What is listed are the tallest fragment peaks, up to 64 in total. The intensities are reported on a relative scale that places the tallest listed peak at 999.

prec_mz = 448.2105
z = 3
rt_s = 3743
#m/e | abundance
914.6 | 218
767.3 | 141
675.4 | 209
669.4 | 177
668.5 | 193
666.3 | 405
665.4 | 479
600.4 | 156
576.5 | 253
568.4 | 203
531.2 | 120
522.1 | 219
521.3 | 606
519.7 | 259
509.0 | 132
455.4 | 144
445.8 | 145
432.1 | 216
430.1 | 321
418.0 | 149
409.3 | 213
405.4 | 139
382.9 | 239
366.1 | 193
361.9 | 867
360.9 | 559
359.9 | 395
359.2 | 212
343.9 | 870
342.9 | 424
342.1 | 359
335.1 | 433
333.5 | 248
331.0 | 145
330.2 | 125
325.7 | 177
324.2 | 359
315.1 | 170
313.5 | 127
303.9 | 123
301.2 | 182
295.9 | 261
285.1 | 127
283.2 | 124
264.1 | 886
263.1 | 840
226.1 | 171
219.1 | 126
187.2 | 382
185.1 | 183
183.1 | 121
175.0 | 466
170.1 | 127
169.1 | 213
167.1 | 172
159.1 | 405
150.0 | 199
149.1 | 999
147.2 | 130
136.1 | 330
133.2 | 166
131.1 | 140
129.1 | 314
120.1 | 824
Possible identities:
1) GAYHFVFWC(+57.02)R | 99%
PTMs: carbamidomethylation on C9
Formula: C65H83N17O13S
Calculated mass: 1341.6077 Da
Matched intensity: 28%
Cleavages seen: 7 of 9
Protein match: Glycoside hydrolase (BK022_09580, A0A1S1PA45)
Protein positions: 116-125
Explained peaks: imm. F at 120.1 | b2 at 129.1 | imm. Y at 136.1 | imm. W at 159.1 | y1 at 175.0 | a3 at 264.1 | y2 at 335.1 | y3 at 521.3 | y3 iso1 at 522.1 | y4 at 668.5 | b6 at 675.4 | y5 at 767.3 | y6 at 914.6

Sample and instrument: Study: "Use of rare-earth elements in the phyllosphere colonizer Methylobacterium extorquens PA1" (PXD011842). This one is from Methylorubrum extorquens PA1. Recorded for this sample: strain: PA1; material: bacterial cells. Proteolytic enzyme: trypsin. Mass spectrometer: Orbitrap Fusion. Fragmentation method: HCD. Expect fragment mass errors of up to 0.5 m/z.